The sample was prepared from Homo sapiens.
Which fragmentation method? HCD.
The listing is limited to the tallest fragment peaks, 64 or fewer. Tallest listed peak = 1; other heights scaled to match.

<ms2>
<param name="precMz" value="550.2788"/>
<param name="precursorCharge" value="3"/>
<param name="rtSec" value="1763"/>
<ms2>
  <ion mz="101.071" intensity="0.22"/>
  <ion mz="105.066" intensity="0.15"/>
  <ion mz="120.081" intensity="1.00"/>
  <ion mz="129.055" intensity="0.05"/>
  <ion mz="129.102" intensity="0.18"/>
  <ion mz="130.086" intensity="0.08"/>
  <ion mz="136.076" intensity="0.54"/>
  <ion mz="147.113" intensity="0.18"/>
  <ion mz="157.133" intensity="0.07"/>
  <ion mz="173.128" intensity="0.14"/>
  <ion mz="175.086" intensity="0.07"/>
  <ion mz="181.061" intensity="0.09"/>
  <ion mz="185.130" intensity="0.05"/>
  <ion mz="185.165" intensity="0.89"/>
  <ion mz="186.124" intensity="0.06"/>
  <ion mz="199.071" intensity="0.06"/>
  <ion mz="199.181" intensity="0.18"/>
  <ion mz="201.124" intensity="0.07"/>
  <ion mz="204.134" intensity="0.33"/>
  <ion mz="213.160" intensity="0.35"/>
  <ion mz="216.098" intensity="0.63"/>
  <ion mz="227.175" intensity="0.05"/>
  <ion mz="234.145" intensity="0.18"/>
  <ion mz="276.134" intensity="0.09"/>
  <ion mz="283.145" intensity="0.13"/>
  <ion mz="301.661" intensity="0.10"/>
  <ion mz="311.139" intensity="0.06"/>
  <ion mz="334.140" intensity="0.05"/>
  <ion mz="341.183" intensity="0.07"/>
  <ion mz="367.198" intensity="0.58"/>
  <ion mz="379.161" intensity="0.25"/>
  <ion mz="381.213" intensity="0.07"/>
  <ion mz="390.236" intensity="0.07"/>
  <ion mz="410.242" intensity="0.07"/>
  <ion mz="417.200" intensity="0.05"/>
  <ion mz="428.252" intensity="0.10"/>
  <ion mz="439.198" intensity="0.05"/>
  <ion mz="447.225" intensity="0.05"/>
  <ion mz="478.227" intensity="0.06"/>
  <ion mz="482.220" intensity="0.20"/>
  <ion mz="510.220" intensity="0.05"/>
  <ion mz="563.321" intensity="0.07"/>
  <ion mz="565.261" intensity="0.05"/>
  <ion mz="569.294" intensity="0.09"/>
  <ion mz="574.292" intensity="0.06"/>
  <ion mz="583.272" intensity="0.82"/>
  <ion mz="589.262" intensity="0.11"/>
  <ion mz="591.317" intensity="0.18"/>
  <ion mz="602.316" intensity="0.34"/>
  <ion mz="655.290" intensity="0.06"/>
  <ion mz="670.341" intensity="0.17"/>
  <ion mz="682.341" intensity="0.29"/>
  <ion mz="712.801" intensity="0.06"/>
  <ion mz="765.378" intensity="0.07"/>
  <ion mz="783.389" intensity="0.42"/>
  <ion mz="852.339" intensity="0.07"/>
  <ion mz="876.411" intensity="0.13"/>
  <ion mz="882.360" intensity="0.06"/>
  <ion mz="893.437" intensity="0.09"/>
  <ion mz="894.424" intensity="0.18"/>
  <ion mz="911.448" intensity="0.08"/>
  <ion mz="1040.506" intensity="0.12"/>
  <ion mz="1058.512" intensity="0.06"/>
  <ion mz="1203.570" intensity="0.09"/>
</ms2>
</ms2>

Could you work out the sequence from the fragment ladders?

Precursor record: m/z 550.2788 | charge 3+ | neutral mass 1647.815 Da.

y series (read from the C-terminus; start 19.018, water plus a proton):
y1 147.113: +128.095 = K
y2 204.134: +57.021 = G
y3 367.198: +163.064 = Y
y4 482.220: +115.022 = D
y5 583.272: +101.052 = T
y6 682.341: +99.069 = V
y7 783.389: +101.048 = T
y8 911.448: +128.059 = Q
y9 1058.512: +147.064 = F
Intact peptide (MH+) less the final y ion: 590.31 = a gap, left open

b series (read from the N-terminus; start 1.007, a proton):
b2 213.160: +212.153 = possibly L/I + V (order not shown)
b4 428.252: +215.092 = possibly N + T, or Q + S (order not shown)
b5 591.317: +163.065 = Y

Reading, N- to C-terminus: [gap 212.153][gap 215.092]YFQTVTDYGK (unresolved stretches are given as masses).

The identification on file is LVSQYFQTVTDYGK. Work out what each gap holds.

Gap 212.153 -> LV (212.152)
Gap 215.092 -> SQ (215.091)
Peptide mass: 1647.814 Da (calculated).

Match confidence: 0.99
Peak labels: 101.071 immonium Q; 120.081 immonium F; 129.102 y1-H2O+; 130.086 y1-NH3+; 136.076 immonium Y; 147.113 y1+; 173.128 int(TV-CO); 185.165 a2+; 186.124 y2-H2O+; 201.124 int(TV); 204.134 y2+; 213.160 b2+; 216.098 int(SQ); 276.134 int(FQ); 283.145 int(YF-CO); 311.139 int(YF); 367.198 y3+; 379.161 int(SQY); 410.242 b4-H2O+; 417.200 int(TVTD); 428.252 b4+; 439.198 int(QYF); 447.225 y8-H2O++; 478.227 int(VSQY); 482.220 y4+; 563.321 a5+; 565.261 y5-H2O+; 574.292 b5-NH3+; 583.272 y5+; 591.317 b5+; 682.341 y6+; 765.378 y7-H2O+; 783.389 y7+; 893.437 y8-H2O+; 894.424 y8-NH3+; 911.448 y8+; 1040.506 y9-H2O+; 1058.512 y9+; 1203.570 y10-H2O+